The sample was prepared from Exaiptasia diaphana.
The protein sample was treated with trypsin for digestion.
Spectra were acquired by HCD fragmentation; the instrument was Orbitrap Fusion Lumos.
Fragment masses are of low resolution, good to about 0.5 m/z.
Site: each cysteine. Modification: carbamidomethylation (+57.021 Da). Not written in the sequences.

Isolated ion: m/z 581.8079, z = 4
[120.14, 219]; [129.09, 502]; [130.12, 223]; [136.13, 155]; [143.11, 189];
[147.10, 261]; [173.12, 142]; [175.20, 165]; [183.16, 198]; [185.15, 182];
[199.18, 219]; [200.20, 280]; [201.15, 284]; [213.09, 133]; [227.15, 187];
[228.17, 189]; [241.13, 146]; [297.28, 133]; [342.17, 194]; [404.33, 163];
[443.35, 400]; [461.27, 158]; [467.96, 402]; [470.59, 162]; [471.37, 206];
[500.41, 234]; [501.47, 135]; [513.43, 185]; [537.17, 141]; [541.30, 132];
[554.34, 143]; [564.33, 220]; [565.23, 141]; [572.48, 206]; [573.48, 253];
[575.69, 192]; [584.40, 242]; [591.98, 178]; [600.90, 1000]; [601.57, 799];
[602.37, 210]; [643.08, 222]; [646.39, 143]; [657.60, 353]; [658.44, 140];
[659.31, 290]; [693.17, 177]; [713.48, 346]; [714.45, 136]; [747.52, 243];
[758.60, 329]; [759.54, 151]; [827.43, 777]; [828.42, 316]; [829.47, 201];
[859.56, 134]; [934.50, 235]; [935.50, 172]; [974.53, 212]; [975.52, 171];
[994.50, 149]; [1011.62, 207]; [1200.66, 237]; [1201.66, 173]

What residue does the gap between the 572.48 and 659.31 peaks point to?
Peak-to-peak difference 86.83; matches serine (S), residue mass 87.03.

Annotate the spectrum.
y1 +K (147.10); y4 +PAK (443.35); y5 +E (572.48); y6 +S (659.31); y7 +V (758.60); y8 +T (859.56); y9 +D (974.53); y11 +PE (1200.66); y11 2+ (600.90); y12 2+ +L (657.60); y13 2+ +A (693.17); b4 (513.43); b5 +A (584.40); b6 +E (713.48); b7 +N (827.43); b9 +LA (1011.62); y1-H2O (129.09); y11-H2O 2+ (591.98); b9-NH3 (994.50); b6 M+1 (714.45); y7 M+1 (759.54); b7 M+1 (828.42); y11 M+1 (1201.66)

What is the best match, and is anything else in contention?
IRNEAENLALPEDTVSEPAKK
P(correct): 99%

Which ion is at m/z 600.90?
You are looking at y11 2+ at m/z 600.90, which corresponds to the last 11 residues (PEDTVSEPAKK), charge 2+.